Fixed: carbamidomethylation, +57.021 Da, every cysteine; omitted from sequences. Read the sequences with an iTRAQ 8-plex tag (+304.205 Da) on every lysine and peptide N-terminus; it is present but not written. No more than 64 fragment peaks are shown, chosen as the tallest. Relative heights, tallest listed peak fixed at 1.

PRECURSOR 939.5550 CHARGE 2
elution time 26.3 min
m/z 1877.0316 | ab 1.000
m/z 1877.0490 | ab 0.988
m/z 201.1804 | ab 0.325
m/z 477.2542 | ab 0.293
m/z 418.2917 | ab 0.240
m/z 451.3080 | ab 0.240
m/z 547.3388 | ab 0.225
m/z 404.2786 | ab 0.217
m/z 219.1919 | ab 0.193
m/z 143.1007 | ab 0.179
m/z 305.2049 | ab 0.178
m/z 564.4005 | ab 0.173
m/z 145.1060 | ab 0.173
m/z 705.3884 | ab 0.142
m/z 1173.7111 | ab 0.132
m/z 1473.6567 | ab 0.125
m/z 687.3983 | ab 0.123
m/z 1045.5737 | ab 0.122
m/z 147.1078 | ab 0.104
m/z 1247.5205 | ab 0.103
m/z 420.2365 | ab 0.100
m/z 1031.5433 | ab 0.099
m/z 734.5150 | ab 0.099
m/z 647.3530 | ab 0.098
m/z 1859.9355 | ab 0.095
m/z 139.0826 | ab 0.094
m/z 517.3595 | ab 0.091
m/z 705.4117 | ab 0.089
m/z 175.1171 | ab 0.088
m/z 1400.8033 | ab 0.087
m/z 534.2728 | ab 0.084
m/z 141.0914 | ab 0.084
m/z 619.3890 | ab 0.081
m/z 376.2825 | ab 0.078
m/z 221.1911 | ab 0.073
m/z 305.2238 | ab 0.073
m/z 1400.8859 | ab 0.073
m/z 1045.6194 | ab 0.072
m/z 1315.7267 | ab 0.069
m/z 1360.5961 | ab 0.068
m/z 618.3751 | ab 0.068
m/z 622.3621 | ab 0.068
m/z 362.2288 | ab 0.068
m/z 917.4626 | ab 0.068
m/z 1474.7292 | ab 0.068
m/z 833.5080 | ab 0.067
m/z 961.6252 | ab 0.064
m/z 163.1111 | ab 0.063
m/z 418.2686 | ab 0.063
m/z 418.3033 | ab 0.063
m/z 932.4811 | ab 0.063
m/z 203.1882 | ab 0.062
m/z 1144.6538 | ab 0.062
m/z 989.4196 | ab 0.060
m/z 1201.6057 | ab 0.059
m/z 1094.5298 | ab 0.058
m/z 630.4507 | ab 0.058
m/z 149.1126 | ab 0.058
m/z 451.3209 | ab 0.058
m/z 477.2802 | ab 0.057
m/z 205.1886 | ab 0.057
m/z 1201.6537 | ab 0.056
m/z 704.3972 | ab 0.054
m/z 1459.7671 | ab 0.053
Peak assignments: 451.3209 (y1+), 564.4005 (y2+), 734.5150 (y4+), 961.6252 (y6+), 1173.7111 (y8+), 418.2917 (b1+), 547.3388 (b2+), 618.3751 (b3+), 705.4117 (b4+), 1031.5433 (b7+), 1201.6537 (b9+), 622.3621 (y9-NH3++), 687.3983 (b4-H2O+)
Best match: LEASPDNIGILK
Certainty: 99%
Competing matches: none in contention
Modified residues: only the fixed ones | Theoretical neutral mass: 1877.1083 Da | Precursor mass error: -6.9 ppm | Explained intensity: 18% | Backbone bonds with an ion: 10 of 11 | Protein: Thioredoxin-like protein Clot (Ahy_A07g036163, A0A444Y1T0) | Residues: 61-72 | Species: Arachis hypogaea | Measured neutral mass: 1877.095 Da | Residues whose order the peaks leave open: P5-D6

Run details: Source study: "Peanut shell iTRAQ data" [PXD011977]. The sample was sourced from Arachis hypogaea. Conditions of this sample: run type: fraction series; material: shell; extract: high-pH reversed-phase peptide fraction; itraq channels: mixed treatment conditions. For digestion, trypsin was used. The experiment used TripleTOF 5600 as its mass spectrometer.